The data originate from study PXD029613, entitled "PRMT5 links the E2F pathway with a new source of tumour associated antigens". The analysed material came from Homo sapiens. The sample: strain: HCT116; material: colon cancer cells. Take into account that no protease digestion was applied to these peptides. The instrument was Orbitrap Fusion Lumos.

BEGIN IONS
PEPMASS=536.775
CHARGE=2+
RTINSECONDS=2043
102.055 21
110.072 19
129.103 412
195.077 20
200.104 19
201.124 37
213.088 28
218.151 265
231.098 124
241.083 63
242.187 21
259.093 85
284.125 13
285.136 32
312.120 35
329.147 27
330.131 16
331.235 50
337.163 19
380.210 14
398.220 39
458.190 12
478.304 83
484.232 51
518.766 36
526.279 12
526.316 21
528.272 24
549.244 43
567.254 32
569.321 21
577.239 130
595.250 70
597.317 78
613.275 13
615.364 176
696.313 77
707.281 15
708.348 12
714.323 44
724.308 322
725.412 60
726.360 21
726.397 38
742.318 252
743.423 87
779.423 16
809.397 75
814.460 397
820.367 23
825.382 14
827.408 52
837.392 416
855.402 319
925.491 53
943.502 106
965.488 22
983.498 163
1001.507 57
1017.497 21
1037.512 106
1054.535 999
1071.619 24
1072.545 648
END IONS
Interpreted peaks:
y2+: 218.15
y3+: 331.24
y4+: 478.30
y5+: 615.36
y6+: 743.42
y7+: 814.46
y8+: 943.50
b2+: 259.09
b3+: 330.13
b4+: 458.19
b5+: 595.25
b6+: 742.32
b7+: 855.40
b8+: 983.50
y2-NH3+: 201.12
y6-NH3+: 726.40
y8-H2O+: 925.49
b2-H2O+: 241.08
b3-H2O+: 312.12
b5-H2O+: 577.24
b6-H2O+: 724.31
b7-H2O+: 837.39
b8-H2O+: 965.49
a1+: 102.06
a2+: 231.10
a5+: 567.25
a6+: 714.32
a7+: 827.41
p+: 1072.55
int. AQ: 200.10
int. IK: 242.19
int. HF: 285.14
int. EAQ: 329.15
int. AQH: 337.16
int. HFI: 398.22
int. AQHF: 484.23
int. QHFI: 526.28
int. HFIK: 526.32
immonium H: 110.07
Leading candidate: EEAQHFIKA
Confidence: almost certain, 99%
Calculated monoisotopic mass: 1071.5349 Da; Matched intensity: 66%; Precursor neutral mass: 1071.535 Da; Residues whose order the peaks leave open: none